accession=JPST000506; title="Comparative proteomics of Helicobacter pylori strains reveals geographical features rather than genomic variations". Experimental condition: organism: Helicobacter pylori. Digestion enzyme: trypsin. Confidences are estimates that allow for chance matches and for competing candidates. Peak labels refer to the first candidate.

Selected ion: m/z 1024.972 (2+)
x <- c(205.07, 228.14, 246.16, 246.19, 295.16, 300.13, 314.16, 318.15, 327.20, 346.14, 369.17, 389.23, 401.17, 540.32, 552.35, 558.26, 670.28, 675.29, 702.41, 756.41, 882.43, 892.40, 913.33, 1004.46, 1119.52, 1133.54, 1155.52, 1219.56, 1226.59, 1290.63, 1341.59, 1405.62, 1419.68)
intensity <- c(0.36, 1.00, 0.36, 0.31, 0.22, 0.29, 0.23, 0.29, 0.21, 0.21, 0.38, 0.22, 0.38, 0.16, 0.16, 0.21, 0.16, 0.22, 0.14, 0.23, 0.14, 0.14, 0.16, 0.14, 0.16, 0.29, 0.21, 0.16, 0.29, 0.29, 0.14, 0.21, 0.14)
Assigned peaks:
  246.19 y2 +VK
  540.32 y4 +FF
  756.41 y6 +DT
  1004.46 y8 +M(ox)T
  1219.56 y11 +GGT
  1290.63 y12 +A
  1405.62 y13 +D
  228.14 b2 +VQ
  327.20 b3 +V
  318.15 internal-M(ox)GI
ID: VQVM(ox)GIDAGGTM(ox)TDTFFVK, 99%
Calculated mass: 2047.9595 Da
Backbone bonds with an ion: 9 of 18
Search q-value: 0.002
Residues whose order the peaks leave open: V1-Q2, M4-I6, G9-T11, M12-T13, D14-T15, V18-K19